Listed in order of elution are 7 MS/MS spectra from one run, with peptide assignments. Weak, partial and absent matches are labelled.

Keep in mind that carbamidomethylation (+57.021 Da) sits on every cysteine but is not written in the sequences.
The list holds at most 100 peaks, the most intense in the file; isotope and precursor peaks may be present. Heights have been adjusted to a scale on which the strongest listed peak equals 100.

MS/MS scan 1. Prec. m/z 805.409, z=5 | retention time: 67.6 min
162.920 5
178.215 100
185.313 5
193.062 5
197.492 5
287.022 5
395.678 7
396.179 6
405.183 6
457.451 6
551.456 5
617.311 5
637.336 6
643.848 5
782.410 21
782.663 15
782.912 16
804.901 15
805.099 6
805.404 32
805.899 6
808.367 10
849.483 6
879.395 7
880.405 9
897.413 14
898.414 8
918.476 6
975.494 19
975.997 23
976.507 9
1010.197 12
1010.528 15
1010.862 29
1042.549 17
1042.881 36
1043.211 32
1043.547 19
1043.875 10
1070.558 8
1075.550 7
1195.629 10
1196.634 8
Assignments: 1070.558 = y7, 617.311 = y8(2+), 975.494 = y14(2+), 1195.629 = y18(2+), 1010.197 = y25(3+), 1042.549 = y26(3+), 897.413 = b12, 918.476 = y13-NH3(2+), 405.183 = b6-H2O, 808.367 = b11-H2O, 879.395 = b12-H2O, 880.405 = b12-H2O M+1, 898.414 = b12 M+1, 975.997 = y14(2+) M+1, 976.507 = y14(2+) M+2, 1010.528 = y25(3+) M+1, 1010.862 = y25(3+) M+2, 1042.881 = y26(3+) M+1, 1043.211 = y26(3+) M+2, 1043.547 = y26(3+) M+3
Top hit: GPGPGGSAASSAPPAATAQVLQAQPEKPQHYTYLK(gg)EFR selected as M+1 (very weak, 35%); or GPGPGGSAASSAPPAATAQVLQAQPEK(gg)PQHYTYLKEFR selected as M+1 (very weak, 20%)

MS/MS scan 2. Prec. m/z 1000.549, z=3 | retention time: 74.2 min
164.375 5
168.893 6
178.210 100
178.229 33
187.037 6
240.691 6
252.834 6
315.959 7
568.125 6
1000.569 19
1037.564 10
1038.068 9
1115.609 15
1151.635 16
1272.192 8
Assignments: 1037.564 = y19(2+), 1115.609 = y21(2+), 1272.192 = y23(2+), 1038.068 = y19(2+) M+1
Top hit: QDLVK(gg)AGVLPLLTGAITHHGHHTDVVR selected as M+1 (weak, 60%)

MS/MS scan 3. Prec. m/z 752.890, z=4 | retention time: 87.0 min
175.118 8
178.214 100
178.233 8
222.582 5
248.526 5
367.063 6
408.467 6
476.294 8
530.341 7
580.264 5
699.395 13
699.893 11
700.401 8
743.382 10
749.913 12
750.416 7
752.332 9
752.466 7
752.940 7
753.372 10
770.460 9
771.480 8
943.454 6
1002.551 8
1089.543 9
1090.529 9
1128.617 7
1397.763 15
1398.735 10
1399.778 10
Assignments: 175.118 = y1, 530.341 = y3, 771.480 = y5, 1128.617 = y8, 1397.763 = y11, 699.395 = y11(2+), 749.913 = y12(2+), 476.294 = b5, 699.893 = y11(2+) M+1, 700.401 = y11(2+) M+2, 750.416 = y12(2+) M+1
Top hit: APPPLPPVYSMETETPTAEDIQLLK(gg)R selected as M+1 (strong, 90%)
PTMs: a diglycine remnant of ubiquitin on K25
Protein: Serine/threonine-protein phosphatase 2A 56 kDa regulatory subunit delta isoform (PPP2R5D, Q14738)
Organism: Homo sapiens
Residues whose order the peaks leave open: A1-L5, P6-E14, P16-A18, E19-I21, Q22-L23, L24-K25

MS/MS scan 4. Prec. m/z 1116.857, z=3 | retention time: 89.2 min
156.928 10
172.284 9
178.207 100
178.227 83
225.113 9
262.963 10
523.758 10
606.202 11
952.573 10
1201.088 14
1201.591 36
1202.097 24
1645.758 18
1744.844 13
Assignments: 1645.758 = y13, 1744.844 = y14, 1201.088 = y20(2+), 606.202 = b5, 1201.591 = y20(2+) M+1, 1202.097 = y20(2+) M+2
Top hit: GCDCLVLEPSEMIVVENAK(gg)DNEDSILQR selected as M+1 (weak, 60%)

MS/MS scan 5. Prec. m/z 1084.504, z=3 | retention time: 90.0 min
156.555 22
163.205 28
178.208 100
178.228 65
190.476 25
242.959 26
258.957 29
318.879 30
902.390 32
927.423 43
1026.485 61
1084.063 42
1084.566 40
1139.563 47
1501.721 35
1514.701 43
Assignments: 927.423 = y7, 1026.485 = y8, 1139.563 = y9, 1514.701 = y12
Top hit: TK(gg)LEPESYLDDMVTCSQIVYNYNPEK selected as M+1 (weak, 60%)

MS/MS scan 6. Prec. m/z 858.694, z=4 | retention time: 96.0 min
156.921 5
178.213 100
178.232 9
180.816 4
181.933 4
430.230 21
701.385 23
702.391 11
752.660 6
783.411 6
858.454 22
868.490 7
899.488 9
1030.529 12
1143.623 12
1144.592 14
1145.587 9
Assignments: 430.230 = y4, 701.385 = y7, 1144.592 = y21(2+), 899.488 = b9, 1030.529 = b10, 1143.623 = b11, 702.391 = y7 M+1
Top hit: EKLSDGIGVMLPQVLK(gg)GMTSESDSIGLTPGEK selected as M+1 (weak, 60%)

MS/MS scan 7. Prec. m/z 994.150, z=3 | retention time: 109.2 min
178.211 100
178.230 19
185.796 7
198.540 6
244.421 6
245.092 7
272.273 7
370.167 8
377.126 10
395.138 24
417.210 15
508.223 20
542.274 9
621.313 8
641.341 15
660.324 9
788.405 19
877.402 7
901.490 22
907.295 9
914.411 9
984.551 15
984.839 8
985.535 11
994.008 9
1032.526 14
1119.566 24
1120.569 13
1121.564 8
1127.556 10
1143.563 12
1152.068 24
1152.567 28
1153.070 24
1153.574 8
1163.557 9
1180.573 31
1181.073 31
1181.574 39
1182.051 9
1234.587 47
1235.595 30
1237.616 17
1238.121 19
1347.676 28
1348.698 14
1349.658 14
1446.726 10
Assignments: 542.274 = y4, 641.341 = y5, 788.405 = y6, 901.490 = y7, 1032.526 = y8, 1119.566 = y9, 1234.587 = y10, 1347.676 = y11, 1446.726 = y12, 1152.068 = y20(2+), 1180.573 = y21(2+), 395.138 = b3, 508.223 = b4, 621.313 = b5, 1143.563 = y20-NH3(2+), 377.126 = b3-H2O, 660.324 = b6-H2O, 1120.569 = y9 M+1, 1121.564 = y9 M+2, 1152.567 = y20(2+) M+1, 1153.070 = y20(2+) M+2, 1153.574 = y20(2+) M+3, 1181.073 = y21(2+) M+1, 1181.574 = y21(2+) M+2, 1235.595 = y10 M+1
Top hit: FSCIIGPN(deam)GSGK(gg)SNVIDSMLFVFGYR (moderate, 75%); or FSCIIGPNGSGK(gg)SN(deam)VIDSMLFVFGYR (very weak, 10%)
Protein: Structural maintenance of chromosomes protein 4 (SMC4, Q9NTJ3)
Organism: Homo sapiens

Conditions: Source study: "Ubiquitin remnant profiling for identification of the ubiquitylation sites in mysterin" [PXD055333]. Sample species: Homo sapiens. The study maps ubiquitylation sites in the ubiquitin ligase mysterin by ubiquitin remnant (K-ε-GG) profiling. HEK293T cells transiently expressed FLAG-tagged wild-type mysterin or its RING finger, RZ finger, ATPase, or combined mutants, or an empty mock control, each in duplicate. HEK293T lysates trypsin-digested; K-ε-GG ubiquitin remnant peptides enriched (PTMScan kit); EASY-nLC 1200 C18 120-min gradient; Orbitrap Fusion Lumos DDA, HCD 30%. Sample details: strain: HEK293T; material: cells; genotype: mysterin RING finger mutant (H4014N) overexpression; extract: K-ε-GG ubiquitin remnant peptide enrichment. The enzyme used for digestion was trypsin. The measurements used Orbitrap Fusion Lumos as the mass spectrometer and HCD for fragmentation.